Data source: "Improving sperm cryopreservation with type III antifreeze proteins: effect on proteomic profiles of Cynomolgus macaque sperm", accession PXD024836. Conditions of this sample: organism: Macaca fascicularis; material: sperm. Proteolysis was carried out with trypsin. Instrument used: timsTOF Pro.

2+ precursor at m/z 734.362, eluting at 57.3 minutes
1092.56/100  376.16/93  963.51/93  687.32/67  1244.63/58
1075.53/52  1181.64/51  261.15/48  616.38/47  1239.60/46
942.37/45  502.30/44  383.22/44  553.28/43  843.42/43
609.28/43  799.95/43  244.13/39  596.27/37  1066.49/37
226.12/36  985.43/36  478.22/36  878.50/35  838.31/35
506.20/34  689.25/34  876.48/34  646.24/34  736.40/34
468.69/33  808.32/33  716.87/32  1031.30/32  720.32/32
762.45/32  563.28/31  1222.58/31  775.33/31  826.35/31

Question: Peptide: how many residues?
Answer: Its length is 12 residues.

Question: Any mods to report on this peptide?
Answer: None.

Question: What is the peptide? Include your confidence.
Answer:
1) PMFESNFIQINK, secure

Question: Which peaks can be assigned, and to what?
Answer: 244.13 is y2-17; 261.15 is y2; 376.16 is b3; 502.30 is y4; 689.25 is b6-17; 762.45 is y6; 876.48 is y7; 963.51 is y8; 1075.53 is y9-17; 1092.56 is y9; 1222.58 is y10-17; 1239.60 is y10

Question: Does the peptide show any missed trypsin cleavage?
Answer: Missed cleavages: none.

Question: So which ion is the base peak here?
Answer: m/z 1092.56 is labelled y9, which refers to the last 9 residues (ESNFIQINK), charge 1+.

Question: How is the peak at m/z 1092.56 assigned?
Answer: The peak at m/z 1092.56 is y9: the last 9 residues (ESNFIQINK), charge 1+.

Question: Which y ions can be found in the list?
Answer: y2, y4, y6, y7, y8, y9 and y10.